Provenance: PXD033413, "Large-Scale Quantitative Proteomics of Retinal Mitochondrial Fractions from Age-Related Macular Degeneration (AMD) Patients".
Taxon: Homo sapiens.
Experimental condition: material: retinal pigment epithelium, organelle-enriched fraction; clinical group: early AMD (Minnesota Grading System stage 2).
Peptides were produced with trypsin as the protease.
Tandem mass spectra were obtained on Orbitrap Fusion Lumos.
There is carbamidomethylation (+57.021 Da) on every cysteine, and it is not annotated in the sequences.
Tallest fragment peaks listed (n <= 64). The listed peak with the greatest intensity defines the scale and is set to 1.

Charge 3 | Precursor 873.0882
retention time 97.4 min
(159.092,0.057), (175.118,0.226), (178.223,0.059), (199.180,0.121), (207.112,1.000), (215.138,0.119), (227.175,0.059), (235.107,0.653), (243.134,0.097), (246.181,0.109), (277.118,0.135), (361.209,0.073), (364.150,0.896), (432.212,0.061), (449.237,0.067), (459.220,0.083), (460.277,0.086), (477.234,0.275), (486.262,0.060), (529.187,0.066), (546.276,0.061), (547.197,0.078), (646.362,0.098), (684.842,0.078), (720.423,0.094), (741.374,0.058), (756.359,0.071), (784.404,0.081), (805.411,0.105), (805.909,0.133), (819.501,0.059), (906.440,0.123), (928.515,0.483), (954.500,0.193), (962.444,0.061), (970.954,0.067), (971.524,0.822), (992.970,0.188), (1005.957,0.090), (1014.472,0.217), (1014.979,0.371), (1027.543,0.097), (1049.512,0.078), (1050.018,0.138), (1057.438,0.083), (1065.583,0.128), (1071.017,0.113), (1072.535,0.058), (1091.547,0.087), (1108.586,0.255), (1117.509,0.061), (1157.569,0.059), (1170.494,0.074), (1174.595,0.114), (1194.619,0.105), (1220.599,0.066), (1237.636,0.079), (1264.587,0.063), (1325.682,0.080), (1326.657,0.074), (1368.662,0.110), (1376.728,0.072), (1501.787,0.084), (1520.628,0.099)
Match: SFELLSESDGALMEHPEVSQVR[+0.9840]R, more likely than not; or SFELLSESDGALMEHPEVSQ[+0.9840]VRR, less likely
The peaks do not settle the modification site.
From protein: Bestrophin-1 (BEST1, O76090)
Position in protein: 512-534
Protein's organism: Homo sapiens
Observed mass: 2616.243 Da
Peak assignments (top candidate): 175.118 y1, 646.362 y5, 971.524 y8, 486.262 y8^2, 1108.586 y9, 1237.636 y10, 1368.662 y11, 684.842 y11^2, 741.374 y12^2, 805.411 y14^2, 906.440 y16^2, 970.954 y17^2, 1014.472 y18^2, 1071.017 y19^2, 235.107 b2, 364.150 b3, 477.234 b4, 954.500 y8-17, 1091.547 y9-17, 546.276 y9-17^2, 1220.599 y10-17, 962.444 y17-17^2, 1005.957 y18-17^2, 459.220 b4-18, 207.112 a2, 449.237 a4, 199.180 internal-LL-28, 215.138 internal-EL-28, 227.175 internal-LL, 243.134 internal-EL, 277.118 internal-FE, 805.909 y14^2+i, 1014.979 y18^2+i